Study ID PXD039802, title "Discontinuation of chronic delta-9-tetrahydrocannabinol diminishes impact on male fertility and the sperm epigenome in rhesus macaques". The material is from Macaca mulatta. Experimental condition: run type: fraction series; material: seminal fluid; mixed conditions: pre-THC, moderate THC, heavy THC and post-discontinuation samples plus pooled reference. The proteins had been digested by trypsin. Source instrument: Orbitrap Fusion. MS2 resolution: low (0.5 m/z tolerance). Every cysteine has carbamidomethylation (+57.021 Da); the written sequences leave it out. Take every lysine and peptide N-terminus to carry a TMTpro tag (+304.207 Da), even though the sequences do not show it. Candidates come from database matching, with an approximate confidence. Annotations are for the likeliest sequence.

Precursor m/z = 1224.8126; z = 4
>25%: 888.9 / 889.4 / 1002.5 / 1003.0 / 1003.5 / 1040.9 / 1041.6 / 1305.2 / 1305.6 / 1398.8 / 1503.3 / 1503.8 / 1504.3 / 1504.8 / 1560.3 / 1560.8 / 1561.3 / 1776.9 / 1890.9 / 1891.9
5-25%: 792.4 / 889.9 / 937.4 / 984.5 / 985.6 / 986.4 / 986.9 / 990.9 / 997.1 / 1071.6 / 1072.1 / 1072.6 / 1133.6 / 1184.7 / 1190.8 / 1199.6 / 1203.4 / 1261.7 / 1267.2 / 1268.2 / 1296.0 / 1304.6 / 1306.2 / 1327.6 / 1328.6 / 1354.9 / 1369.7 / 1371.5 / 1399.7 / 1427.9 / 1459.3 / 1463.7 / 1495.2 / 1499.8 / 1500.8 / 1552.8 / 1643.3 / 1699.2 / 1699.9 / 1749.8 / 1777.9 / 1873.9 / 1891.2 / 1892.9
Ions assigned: y(15)^2 = 1072.1 | y(18)^2 +TDY = 1261.7 | y(23)^2 = 1503.8 | y(23)^3 = 1003.0 | y(24)^2 +N = 1560.8 | y(24)^3 = 1040.9 | y(26)^2 +NY = 1699.2 | y(26)^3 = 1133.6 | y(27)^2 +T = 1749.8 | y(28)^3 +A = 1190.8 | y(30)^3 +TQ = 1267.2 | b(5) = 984.5 | b(7) +NT = 1199.6 | b(8) +Q = 1327.6 | b(9) +A = 1398.8 | b(10) +T = 1499.8 | b(12) +NY = 1776.9 | b(13) +N = 1890.9 | b(13)-17 = 1873.9 | b(20)^2 or y(19)-18^2 = 1296.0 | y(19)^2 or y(31)^3 = 1305.2 | b(5) M+1 = 985.6 | b(8) M+1 = 1328.6 | b(9) M+1 = 1399.7 | b(10) M+1 = 1500.8 | b(12) M+1 = 1777.9
Rank 1: WESNYNTQATNYNPGDQSTDYGIFQINSHYWCNN[Deamidated]GK - 35%; else WESNYNTQATNYNPGDQSTDYGIFQ[Deamidated]INSHYWCNNGK - 10%; else WESNYNTQATNYNPGDQSTDYGIFQINSHYWCNNGK selected as M+1 - 10%; else WESNYNTQATNYNPGDQSTDYGIFQINSHYWCN[Deamidated]NGK - 10%
Neutral mass: 4895.221 Da